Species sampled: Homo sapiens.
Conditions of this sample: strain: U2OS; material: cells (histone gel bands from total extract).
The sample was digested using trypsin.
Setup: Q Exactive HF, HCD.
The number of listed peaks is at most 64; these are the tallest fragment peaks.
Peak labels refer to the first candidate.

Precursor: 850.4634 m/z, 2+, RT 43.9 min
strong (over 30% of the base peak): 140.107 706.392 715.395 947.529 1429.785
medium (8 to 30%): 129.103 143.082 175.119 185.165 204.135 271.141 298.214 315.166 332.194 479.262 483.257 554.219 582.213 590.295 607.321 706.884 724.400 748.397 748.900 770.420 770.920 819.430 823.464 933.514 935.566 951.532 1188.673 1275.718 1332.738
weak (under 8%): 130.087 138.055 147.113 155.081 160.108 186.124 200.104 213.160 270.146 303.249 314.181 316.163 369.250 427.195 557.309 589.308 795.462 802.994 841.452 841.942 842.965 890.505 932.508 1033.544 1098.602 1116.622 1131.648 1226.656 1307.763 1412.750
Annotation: y1 +K (147.11) | y2 +G (204.14) | y3 +Q (332.19) | y4 +F (479.26) | y5 +Q (607.32) | y6 +V (706.39) | y7 +K[+56.0262] (890.51) | y8 +G (947.53) | y9 +K[+56.0262] (1131.65) | y10 +G (1188.67) | y11 +S (1275.72) | y12 +G (1332.74) | y13 +P (1429.79) | y13^2 (715.40) | b2 +AA (143.08) | b3 +Q (271.14) | b14^2 (748.90) | y1-H2O (129.10) | y1-NH3 (130.09) | y2-H2O (186.12) | y3-H2O (314.18) | y3-NH3 (315.17) | y5-NH3 (590.30) | y13-NH3 (1412.75) | y13-NH3^2 (706.88) | y14-H2O^2 (770.42) | y14-NH3^2 (770.92) | parent-H2O^2 (841.45) | parent-NH3^2 (841.94) | int PG (155.08) | int AQ (200.10) | int PGSGK[+56.0262] (483.26)
Assignment: AAQPGSGK[+56.0262]GK[+56.0262]VQFQGK
Estimated probability: 90%
Mods: propionylation on K8 and propionylation on K10
Explained intensity: 66%
Bonds covered: 14 of 15
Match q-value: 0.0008
Order not shown by the fragments: none